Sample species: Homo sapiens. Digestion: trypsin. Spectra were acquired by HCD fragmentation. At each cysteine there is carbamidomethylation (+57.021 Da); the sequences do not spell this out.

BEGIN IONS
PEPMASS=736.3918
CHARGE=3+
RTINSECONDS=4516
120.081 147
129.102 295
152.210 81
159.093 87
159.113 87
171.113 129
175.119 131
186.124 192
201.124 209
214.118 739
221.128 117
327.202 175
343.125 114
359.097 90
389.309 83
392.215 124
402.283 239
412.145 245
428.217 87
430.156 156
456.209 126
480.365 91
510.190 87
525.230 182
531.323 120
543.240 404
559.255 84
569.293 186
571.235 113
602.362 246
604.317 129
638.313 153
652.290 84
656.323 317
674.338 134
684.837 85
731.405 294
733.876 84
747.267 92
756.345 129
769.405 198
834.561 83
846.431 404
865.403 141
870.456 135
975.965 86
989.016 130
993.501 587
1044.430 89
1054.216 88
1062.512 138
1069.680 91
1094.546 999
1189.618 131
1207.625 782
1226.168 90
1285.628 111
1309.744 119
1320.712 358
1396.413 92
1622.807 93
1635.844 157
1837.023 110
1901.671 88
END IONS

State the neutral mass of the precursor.
2206.154 Da, calculated as (m/z − 1.00728) × 3.

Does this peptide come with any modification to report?
Yes. Modification list: carbamylation on the N-terminus.

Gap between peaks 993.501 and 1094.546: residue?
Gap of 101.045 observed, consistent with residue mass 101.048 for threonine (T).

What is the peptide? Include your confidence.
[+43.0058]-GILSGTSDLLLTFDEAEVRK, probability 99%

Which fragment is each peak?
402.283 is y3 | 531.323 is y4 | 602.362 is y5 | 731.405 is y6 | 846.431 is y7 | 993.501 is y8 | 1094.546 is y9 | 1207.625 is y10 | 604.317 is y10^2 | 1320.712 is y11 | 1635.844 is y14 | 214.118 is b2 | 327.202 is b3 | 129.102 is y1-H2O | 1189.618 is y10-H2O | 989.016 is y18-NH3^2 | 756.345 is b8-H2O | 186.124 is a2 | 201.124 is int. LS | 120.081 is Imm-F